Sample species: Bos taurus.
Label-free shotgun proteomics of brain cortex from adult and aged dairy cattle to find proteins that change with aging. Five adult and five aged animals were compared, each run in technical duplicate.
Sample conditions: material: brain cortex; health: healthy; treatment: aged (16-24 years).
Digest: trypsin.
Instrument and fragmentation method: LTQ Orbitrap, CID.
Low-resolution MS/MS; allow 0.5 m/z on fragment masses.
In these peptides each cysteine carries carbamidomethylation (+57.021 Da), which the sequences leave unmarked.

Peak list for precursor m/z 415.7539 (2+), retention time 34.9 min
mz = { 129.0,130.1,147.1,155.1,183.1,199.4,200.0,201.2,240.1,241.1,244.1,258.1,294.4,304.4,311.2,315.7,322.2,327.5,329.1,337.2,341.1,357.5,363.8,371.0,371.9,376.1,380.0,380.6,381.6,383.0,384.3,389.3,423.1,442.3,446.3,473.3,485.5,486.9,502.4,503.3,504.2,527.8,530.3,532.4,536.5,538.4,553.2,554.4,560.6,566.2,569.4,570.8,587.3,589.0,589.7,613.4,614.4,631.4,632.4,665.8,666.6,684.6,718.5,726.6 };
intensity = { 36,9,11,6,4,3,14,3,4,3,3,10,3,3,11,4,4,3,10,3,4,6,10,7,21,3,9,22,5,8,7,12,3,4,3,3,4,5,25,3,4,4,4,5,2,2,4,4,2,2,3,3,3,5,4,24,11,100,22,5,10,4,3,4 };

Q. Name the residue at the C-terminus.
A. It is lysine (K).

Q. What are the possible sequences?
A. AKELIEK
Certainty: 99%

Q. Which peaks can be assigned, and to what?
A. 129.0 = y1-H2O | 147.1 = y1 | 183.1 = b2-NH3 | 200.0 = b2 | 258.1 = y2-H2O | 311.2 = b3-H2O | 329.1 = b3 | 389.3 = y3 | 442.3 = b4 | 502.4 = y4 | 503.3 = y4 13C | 538.4 = b5-NH3 | 613.4 = y5-H2O | 614.4 = y5-H2O 13C | 631.4 = y5 | 632.4 = y5 13C

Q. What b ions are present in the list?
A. b2, b3 and b4.

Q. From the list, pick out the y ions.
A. y1, y3, y4 and y5.

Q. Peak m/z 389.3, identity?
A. Assignment for m/z 389.3: y3, i.e. the last 3 residues (IEK), charge 1+.

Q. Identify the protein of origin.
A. Acyl-CoA-binding domain-containing protein 7 (ACBD7, Q3SZF0), residues 79 to 85 (not unique: other genes encoding it, 1).